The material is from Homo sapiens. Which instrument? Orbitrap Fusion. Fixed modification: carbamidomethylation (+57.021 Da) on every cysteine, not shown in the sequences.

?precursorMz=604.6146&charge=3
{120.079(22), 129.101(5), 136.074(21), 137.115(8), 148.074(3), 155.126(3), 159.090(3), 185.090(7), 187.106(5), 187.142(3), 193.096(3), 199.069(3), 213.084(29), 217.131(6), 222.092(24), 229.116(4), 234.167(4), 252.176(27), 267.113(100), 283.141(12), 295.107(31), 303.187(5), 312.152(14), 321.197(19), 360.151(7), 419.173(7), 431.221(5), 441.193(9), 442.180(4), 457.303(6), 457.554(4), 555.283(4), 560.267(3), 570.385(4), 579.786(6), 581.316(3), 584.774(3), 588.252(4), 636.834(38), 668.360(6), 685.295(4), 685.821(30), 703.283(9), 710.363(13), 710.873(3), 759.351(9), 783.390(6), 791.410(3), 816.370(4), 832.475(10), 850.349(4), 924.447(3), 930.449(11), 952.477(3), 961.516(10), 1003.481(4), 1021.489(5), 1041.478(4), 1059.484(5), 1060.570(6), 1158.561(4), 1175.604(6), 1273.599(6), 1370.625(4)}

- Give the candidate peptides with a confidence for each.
  MYFPDVEFDIK[Label:13C(6)15N(2)]S[Phospho]PK[Label:13C(6)15N(2)]
How sure: near certain

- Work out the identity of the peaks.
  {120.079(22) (imm. F), 129.101(5) (?), 136.074(21) (imm. Y), 137.115(8) (y1-H2O), 148.074(3) (?), 155.126(3) (y1), 159.090(3) (?), 185.090(7) (int(PD-CO)), 187.106(5) (?), 187.142(3) (?), 193.096(3) (?), 199.069(3) (?), 213.084(29) (int(PD)), 217.131(6) (?), 222.092(24) (?), 229.116(4) (int(VE)), 234.167(4) (y2-H2O), 252.176(27) (y2), 267.113(100) (a2), 283.141(12) (?), 295.107(31) (b2), 303.187(5) (?), 312.152(14) (int(PDV)), 321.197(19) (y3-H3PO4), 360.151(7) (int(FPD)), 419.173(7) (y3), 431.221(5) (?), 441.193(9) (int(PDVE)), 442.180(4) (b3), 457.303(6) (y4-H3PO4), 457.554(4) (y11³⁺), 555.283(4) (y4), 560.267(3) (?), 570.385(4) (y5-H3PO4), 579.786(6) (y9²⁺), 581.316(3) (?), 584.774(3) (?), 588.252(4) (int(PDVEF)), 636.834(38) (y11-H3PO4²⁺), 668.360(6) (y5), 685.295(4) (?), 685.821(30) (y11²⁺), 703.283(9) (int(PDVEFD)), 710.363(13) (y12-H3PO4²⁺), 710.873(3) (y12-H3PO4²⁺ iso1), 759.351(9) (y12²⁺), 783.390(6) (y6), 791.410(3) (?), 816.370(4) (?), 832.475(10) (y7-H3PO4), 850.349(4) (?), 924.447(3) (?), 930.449(11) (y7), 952.477(3) (?), 961.516(10) (y8-H3PO4), 1003.481(4) (?), 1021.489(5) (?), 1041.478(4) (y8-H2O), 1059.484(5) (y8), 1060.570(6) (y9-H3PO4), 1158.561(4) (y9), 1175.604(6) (y10-H3PO4), 1273.599(6) (y10), 1370.625(4) (y11)}